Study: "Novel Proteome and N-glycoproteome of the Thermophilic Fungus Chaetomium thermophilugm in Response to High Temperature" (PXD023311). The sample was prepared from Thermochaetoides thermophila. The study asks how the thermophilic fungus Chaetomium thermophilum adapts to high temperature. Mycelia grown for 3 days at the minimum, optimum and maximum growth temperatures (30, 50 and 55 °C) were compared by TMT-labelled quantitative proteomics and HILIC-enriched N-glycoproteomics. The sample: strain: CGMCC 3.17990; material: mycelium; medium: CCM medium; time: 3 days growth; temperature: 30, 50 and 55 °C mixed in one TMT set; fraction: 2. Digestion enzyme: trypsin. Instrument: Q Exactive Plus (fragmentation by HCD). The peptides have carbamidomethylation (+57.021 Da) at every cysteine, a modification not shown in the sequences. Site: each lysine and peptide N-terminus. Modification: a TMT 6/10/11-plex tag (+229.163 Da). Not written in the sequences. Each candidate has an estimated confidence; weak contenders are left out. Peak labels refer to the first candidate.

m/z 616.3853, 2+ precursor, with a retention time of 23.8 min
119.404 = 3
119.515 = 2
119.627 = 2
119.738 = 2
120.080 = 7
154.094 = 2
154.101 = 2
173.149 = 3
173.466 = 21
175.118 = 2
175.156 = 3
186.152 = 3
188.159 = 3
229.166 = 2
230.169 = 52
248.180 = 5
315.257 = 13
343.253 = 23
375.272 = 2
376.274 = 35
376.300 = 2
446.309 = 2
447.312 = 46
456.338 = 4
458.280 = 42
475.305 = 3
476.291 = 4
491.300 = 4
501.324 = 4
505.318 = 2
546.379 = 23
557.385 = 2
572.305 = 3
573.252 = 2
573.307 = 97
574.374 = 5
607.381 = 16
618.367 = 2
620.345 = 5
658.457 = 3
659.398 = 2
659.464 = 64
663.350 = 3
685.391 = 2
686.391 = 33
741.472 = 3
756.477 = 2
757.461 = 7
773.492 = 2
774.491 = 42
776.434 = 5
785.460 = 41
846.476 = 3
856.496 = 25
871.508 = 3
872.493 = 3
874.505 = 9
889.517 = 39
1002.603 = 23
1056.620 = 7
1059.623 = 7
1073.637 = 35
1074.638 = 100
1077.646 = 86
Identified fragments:
- 230.169: tag ion
- 315.257: a1+
- 343.253: b1+
- 376.274: y1+
- 447.312: y2+
- 458.280: b2+
- 546.379: y3+
- 573.307: b3+
- 607.381: precursor-H2O++
- 659.464: y4+
- 686.391: b4+
- 756.477: y5-H2O+
- 757.461: y5-NH3+
- 774.491: y5+
- 785.460: b5+
- 856.496: b6+
- 871.508: y6-H2O+
- 872.493: y6-NH3+
- 889.517: y6+
Likeliest peptide: LDDLVAK (0.99)
PTMs: only the fixed ones
Molecular formula: C50[13C]8H100N10[15N]2O16
Calculated monoisotopic mass: 1230.7589 Da
Precursor mass error: -2.3 ppm
Bond coverage: 6 of 6
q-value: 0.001
Observed mass: 1230.756 Da
Stretches of unproven order: none